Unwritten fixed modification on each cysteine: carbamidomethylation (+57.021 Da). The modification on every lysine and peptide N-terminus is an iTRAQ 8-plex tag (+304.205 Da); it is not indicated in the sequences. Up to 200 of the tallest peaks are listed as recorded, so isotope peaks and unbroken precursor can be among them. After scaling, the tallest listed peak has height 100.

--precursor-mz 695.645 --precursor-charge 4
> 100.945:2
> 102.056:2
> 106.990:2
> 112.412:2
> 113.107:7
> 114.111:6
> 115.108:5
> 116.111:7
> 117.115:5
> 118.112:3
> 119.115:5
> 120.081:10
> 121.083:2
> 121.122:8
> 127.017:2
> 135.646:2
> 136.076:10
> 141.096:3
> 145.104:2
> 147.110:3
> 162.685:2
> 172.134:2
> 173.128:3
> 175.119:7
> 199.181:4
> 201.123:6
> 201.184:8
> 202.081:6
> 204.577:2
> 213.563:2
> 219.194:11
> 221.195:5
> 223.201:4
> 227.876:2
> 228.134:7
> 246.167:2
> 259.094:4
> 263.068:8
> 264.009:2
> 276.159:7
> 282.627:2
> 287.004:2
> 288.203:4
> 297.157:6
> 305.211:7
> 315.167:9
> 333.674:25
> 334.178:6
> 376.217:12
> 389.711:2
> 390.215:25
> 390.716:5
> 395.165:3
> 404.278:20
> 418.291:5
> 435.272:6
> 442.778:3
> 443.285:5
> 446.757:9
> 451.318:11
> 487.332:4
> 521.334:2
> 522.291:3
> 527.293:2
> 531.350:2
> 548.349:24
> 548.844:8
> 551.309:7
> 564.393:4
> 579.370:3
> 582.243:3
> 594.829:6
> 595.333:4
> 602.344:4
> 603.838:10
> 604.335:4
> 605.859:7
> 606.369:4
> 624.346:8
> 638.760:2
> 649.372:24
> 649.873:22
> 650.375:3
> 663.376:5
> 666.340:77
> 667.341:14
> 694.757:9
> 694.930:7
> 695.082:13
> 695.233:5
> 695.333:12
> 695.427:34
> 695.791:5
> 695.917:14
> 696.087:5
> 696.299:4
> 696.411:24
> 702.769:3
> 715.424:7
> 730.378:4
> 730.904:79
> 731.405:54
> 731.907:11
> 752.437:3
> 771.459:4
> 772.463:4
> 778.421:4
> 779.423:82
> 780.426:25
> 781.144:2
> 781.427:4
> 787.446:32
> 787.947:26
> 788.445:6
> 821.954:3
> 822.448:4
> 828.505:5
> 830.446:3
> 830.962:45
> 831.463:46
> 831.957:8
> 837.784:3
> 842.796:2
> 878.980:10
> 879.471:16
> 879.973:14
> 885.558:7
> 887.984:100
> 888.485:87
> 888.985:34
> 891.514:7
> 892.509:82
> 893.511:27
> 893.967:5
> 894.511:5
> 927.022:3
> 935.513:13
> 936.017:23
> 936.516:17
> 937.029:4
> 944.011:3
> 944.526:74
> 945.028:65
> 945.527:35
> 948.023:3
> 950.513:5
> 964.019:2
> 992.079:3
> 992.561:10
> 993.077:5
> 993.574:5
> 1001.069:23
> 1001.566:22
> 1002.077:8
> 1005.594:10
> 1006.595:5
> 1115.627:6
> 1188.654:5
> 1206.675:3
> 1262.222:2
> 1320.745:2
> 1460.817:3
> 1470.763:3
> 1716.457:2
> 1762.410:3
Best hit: VM[Oxidation]DLIINSLYSDKDIFLR
Reliability: near certain, 98%
Theoretical neutral mass: 2778.5451 Da
Bonds covered: 16 of 17
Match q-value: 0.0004
Observed mass: 2778.551 Da
Order taken from the database: D12-K13
Ion assignments: 175.119 y1, 288.203 y2, 435.272 y3, 548.349 y4, 663.376 y5, 605.859 y7(2+), 649.372 y8(2+), 1460.817 y9, 730.904 y9(2+), 787.446 y10(2+), 830.962 y11(2+), 887.984 y12(2+), 944.526 y13(2+), 1001.069 y14(2+), 1188.654 y17(2+), 404.278 b1, 551.309 b2, 666.340 b3, 779.423 b4, 892.509 b5, 1005.594 b6, 1206.675 b8, 821.954 y11-18(2+), 878.980 y12-18(2+), 879.471 y12-17(2+), 935.513 y13-18(2+), 936.017 y13-17(2+), 992.079 y14-18(2+), 992.561 y14-17(2+), 602.344 b3-64, 715.424 b4-64, 173.128 int(SL-28), 201.123 int(SL), 202.081 int(NS), 228.134 int(IN), 263.068 int(M[Oxidation]D), 297.157 int(INS-18), 315.167 int(INS), 136.076 imm. Y, 305.211 cleaved tag, 113.107 tag reporter, 114.111 tag reporter, 115.108 tag reporter, 116.111 tag reporter, 117.115 tag reporter, 118.112 tag reporter, 119.115 tag reporter, 121.122 tag reporter, 649.873 y8(2+) M+1, 650.375 y8(2+) M+2, 667.341 b3 M+1, 731.405 y9(2+) M+1, 731.907 y9(2+) M+2, 780.426 b4 M+1, 781.427 b4 M+2, 787.947 y10(2+) M+1, 788.445 y10(2+) M+2, 831.463 y11(2+) M+1, 879.973 y12-17(2+) M+1, 888.485 y12(2+) M+1, 888.985 y12(2+) M+2, 893.511 b5 M+1, 894.511 b5 M+2, 936.516 y13-17(2+) M+1, 945.028 y13(2+) M+1, 945.527 y13(2+) M+2, 1001.566 y14(2+) M+1, 1006.595 b6 M+1

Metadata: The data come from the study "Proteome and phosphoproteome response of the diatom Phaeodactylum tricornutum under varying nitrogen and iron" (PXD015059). Sample origin: Phaeodactylum tricornutum. Sample details: material: cells. Enzyme: trypsin. Analysis was carried out on LTQ Orbitrap Velos.